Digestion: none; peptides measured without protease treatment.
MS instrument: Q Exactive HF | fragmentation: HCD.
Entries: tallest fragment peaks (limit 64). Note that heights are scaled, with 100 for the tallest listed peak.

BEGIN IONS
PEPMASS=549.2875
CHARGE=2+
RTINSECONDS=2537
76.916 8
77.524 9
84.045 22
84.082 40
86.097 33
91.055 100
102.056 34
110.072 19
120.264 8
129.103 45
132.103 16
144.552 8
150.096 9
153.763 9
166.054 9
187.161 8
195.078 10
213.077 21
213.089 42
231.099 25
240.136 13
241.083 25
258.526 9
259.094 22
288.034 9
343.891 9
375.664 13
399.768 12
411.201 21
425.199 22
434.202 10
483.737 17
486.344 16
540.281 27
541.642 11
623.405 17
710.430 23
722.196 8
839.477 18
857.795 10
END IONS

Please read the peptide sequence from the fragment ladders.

The precursor appears at m/z 549.2875 with charge 2+; its neutral mass is 1096.560 Da.

The y ions, taken from the C-terminus, build up from water plus a proton (19.018):
y1 132.103: +113.085 = L/I
y? 486.344: +354.241 = an unassigned stretch
y? 623.405: +137.061 = H
y? 710.430: +87.025 = S
y? 839.477: +129.047 = E
From the final y ion to the whole peptide (MH+): 258.09 = possibly E + E

Combined: {258.09}ESH{354.241}L. These steps give only the mass of each gap. L = Leu or Ile.

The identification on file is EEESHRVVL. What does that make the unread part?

The gap of 258.09 is EE, calculated 258.085.
The gap of 354.241 is RVV, calculated 354.238.
Peptide mass: 1096.551 Da (calculated).

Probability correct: 0.99
Marked peaks:
* 132.10 = y1 +L
* 486.34 = y4 +RVV
* 623.41 = y5 +H
* 710.43 = y6 +S
* 839.48 = y7 +E
* 259.09 = b2 +EE
* 434.20 = b7++
* 483.74 = b8++ +V
* 241.08 = b2-H2O
* 375.66 = b6-H2O++
* 425.20 = b7-H2O++
* 102.06 = a1
* 231.10 = a2
* 540.28 = precursor-H2O++
* 84.05 = immonium E-H2O
* 86.10 = immonium L/I
* 110.07 = immonium H